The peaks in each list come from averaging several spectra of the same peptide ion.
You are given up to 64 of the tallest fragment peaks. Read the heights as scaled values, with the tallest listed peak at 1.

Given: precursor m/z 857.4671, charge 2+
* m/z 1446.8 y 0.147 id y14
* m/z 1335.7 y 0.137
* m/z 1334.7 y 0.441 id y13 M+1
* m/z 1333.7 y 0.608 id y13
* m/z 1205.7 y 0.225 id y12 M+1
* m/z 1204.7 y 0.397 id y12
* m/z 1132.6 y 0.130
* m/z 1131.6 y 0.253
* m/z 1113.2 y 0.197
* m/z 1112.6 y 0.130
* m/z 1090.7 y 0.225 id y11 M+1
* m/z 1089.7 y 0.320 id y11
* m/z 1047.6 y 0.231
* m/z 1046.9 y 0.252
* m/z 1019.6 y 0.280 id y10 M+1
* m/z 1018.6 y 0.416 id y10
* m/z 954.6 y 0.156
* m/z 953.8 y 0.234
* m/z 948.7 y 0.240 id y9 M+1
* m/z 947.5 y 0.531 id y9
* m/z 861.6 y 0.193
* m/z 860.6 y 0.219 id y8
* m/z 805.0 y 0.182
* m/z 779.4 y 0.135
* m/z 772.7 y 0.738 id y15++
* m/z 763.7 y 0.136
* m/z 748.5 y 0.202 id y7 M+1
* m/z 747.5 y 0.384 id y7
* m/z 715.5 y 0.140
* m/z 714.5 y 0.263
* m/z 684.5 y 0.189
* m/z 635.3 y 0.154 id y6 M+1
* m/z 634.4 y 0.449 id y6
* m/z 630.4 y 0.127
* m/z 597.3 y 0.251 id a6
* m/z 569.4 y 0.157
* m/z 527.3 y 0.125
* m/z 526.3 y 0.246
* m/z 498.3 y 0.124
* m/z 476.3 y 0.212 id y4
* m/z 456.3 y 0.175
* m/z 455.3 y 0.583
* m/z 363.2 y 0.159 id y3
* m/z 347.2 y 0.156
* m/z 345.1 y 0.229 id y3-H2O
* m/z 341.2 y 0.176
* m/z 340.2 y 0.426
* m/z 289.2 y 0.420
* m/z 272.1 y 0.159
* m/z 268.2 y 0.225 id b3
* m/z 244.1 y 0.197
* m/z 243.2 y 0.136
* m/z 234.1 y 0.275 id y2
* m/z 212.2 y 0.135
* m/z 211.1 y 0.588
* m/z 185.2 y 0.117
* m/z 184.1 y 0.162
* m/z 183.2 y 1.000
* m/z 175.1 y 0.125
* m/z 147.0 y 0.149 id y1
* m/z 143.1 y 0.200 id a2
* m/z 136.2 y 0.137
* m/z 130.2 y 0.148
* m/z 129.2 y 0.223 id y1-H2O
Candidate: AVPLEDAASLISAIESK
Probability: 0.99
Mods: none
Formula: C75H128N18O27
Backbone bonds with an ion: 14 of 16

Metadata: The sample was sourced from Zea mays. Fragmentation used: HCD. Fragment m/z values are accurate only to about 0.5.